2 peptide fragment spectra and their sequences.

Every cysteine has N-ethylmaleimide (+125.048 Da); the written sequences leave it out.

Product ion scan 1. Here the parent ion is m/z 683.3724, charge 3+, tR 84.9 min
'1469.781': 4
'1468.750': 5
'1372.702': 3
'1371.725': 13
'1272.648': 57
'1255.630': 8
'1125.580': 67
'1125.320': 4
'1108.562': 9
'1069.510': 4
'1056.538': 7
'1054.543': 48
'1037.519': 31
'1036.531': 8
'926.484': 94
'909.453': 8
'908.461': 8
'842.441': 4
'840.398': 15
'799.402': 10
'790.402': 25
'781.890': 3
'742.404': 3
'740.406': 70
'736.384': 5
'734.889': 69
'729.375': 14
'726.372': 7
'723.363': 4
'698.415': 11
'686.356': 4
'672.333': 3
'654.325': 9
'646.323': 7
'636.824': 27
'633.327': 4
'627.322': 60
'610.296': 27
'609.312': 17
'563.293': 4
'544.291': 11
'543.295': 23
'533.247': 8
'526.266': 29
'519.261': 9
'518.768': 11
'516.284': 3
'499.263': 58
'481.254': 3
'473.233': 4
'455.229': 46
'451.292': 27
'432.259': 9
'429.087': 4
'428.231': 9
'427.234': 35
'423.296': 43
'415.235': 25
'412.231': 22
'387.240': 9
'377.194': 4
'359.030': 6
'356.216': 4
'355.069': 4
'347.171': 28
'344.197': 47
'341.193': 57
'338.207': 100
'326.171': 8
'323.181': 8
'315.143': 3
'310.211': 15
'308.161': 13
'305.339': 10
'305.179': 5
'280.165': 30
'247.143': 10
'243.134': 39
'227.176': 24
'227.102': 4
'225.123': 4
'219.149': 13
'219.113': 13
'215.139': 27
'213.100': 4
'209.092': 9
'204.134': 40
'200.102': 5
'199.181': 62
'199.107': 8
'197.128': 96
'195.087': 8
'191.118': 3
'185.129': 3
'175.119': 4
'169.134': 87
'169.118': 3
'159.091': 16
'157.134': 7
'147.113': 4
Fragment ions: 147.11 = y1 +K, 204.13 = y2 +G, 341.19 = y3 +H, 412.23 = y4 +A, 499.26 = y5 +S, 627.32 = y6 +Q, 740.41 = y7 +I, 926.48 = y8 +W, 1054.54 = y9 +Q, 1125.58 = y10 +A, 563.29 = y10²⁺, 1272.65 = y11 +F, 636.82 = y11²⁺, 1371.73 = y12 +V, 686.36 = y12²⁺, 734.89 = y13²⁺ +P, 799.40 = y14²⁺ +E, 225.12 = b2 +[-17.0265]-QI, 338.21 = b3 +L, 451.29 = b4 +I, 323.18 = y3-H2O, 481.25 = y5-H2O, 609.31 = y6-H2O, 610.30 = y6-NH3, 909.45 = y8-NH3, 455.23 = y8-NH3²⁺, 1036.53 = y9-H2O, 1037.52 = y9-NH3, 518.77 = y9-H2O²⁺, 519.26 = y9-NH3²⁺, 1108.56 = y10-NH3, 1255.63 = y11-NH3, 726.37 = y13-NH3²⁺, 790.40 = y14-H2O²⁺, 197.13 = a2, 310.21 = a3, 423.30 = a4, 191.12 = int. FA-CO, 195.09 = int. HG, 199.11 = int. EP-CO, 199.18 = int. IL-CO, 200.10 = int. AQ, 209.09 = int. EP-H2O, 215.14 = int. IE-CO, 219.11 = int. FA, 219.15 = int. VF-CO, 227.10 = int. EP, 227.18 = int. IL, 243.13 = int. IE, 247.14 = int. VF, 308.16 = int. EPV-H2O, 315.14 = int. QW, 326.17 = int. EPV, 344.20 = int. PVF, 347.17 = int. FAQ, 356.22 = int. LIE, 415.24 = int. PVFA, 428.23 = int. QWI, 533.25 = int. FAQW, 543.30 = int. PVFAQ, 729.38 = int. PVFAQW, 159.09 = W immonium
Peptide call: [-17.0265]-QILIEPVFAQWIQSAHGK, 99%

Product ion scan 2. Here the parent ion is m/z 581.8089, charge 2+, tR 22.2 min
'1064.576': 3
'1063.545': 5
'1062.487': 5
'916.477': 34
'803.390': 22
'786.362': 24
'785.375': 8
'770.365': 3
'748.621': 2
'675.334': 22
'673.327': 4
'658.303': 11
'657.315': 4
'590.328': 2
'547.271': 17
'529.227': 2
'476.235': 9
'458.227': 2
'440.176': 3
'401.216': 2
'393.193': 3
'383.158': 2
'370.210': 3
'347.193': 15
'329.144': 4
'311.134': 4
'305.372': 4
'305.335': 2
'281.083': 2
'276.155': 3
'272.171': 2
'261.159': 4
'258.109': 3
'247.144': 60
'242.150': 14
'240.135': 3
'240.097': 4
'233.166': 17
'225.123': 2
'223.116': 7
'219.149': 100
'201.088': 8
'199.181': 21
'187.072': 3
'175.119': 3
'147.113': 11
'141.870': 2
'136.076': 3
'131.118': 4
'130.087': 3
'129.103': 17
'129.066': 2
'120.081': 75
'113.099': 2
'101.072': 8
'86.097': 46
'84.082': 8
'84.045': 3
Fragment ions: 147.11 = y1 +K, 276.16 = y2 +E, 347.19 = y3 +A, 476.24 = y4 +E, 547.27 = y5 +A, 675.33 = y6 +Q, 803.39 = y7 +Q, 916.48 = y8 +L, 1063.55 = y9 +F, 247.14 = b2 +VF, 129.10 = y1-H2O, 130.09 = y1-NH3, 458.23 = y4-H2O, 657.32 = y6-H2O, 658.30 = y6-NH3, 785.38 = y7-H2O, 786.36 = y7-NH3, 393.19 = y7-H2O²⁺, 219.15 = a2, 201.09 = int. AE, 233.17 = int. FL-CO, 242.15 = int. LQ, 261.16 = int. FL, 311.13 = int. QAE-H2O, 329.14 = int. QAE, 370.21 = int. LQQ, 84.05 = E-H2O immonium, 84.08 = K-NH3 immonium, 86.10 = L/I immonium, 101.07 = Q immonium, 120.08 = F immonium
Peptide call: VFLQQAEAEK, 99%

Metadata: The proteins underwent trypsin digestion. Acquisition: HCD on Q Exactive HF.